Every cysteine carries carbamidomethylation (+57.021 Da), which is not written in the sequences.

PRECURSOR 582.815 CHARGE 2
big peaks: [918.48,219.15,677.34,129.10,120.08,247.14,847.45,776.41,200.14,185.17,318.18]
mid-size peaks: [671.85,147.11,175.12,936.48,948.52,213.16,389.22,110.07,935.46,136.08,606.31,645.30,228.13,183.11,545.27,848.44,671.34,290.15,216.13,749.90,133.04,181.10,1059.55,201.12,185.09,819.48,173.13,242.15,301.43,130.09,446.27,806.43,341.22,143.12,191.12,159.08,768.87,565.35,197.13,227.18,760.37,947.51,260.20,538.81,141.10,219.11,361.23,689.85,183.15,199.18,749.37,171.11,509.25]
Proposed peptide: VFAAVACTVAR, probability 99%
Chemical formula: C51H85N15O14S | Calculated monoisotopic mass: 1163.6121 Da | Matched intensity: 52% | Precursor neutral mass: 1163.615 Da | Specificity: one end was not made by the enzyme
Ion assignments: y1 175.12; y4 446.27; y5 606.31; y6 677.34; y7 776.41; y8 847.45; y9 918.48; b2 247.14; b3 318.18; b4 389.22; a2 219.15; a4 361.23; int. AV-CO 143.12; int. AV 171.11; int. TV-CO 173.13; int. TV-H2O 183.11; int. FA-CO 191.12; int. TV 201.12; int. FA 219.11; int. AAV 242.15; int. FAA 290.15; imm. F 120.08; imm. C(cam) 133.04

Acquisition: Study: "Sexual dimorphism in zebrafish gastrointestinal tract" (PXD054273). The sample analysed here came from Danio rerio. Sample details: material: gastrointestinal tract. Enzymatic digestion was performed using trypsin. Acquisition: HCD on Q Exactive HF.